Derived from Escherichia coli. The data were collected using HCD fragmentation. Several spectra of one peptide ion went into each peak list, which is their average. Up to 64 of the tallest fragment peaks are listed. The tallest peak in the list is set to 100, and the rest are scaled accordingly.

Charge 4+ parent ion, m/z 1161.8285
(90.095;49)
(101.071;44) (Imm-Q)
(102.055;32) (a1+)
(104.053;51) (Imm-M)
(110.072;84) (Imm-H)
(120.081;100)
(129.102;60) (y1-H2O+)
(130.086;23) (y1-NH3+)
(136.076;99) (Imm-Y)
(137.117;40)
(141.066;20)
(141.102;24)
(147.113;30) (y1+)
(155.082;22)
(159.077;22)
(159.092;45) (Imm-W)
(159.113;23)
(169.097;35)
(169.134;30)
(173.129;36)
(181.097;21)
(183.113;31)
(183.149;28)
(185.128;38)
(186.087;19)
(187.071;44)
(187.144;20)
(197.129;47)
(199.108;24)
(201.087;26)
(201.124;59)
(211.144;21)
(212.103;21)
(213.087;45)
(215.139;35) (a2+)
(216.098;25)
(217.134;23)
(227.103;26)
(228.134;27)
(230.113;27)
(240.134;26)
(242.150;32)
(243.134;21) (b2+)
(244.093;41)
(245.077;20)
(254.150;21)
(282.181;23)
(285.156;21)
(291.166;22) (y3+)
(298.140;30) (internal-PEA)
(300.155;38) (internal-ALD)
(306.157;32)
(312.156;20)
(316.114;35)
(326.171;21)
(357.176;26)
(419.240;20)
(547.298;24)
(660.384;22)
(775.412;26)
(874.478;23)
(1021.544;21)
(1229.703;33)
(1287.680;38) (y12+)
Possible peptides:
1. ELDWEKTDGLMPVIVQHAVSGEVLMLGYMN(deam)PEALDKTLESGK [60%]
2. something else [40%]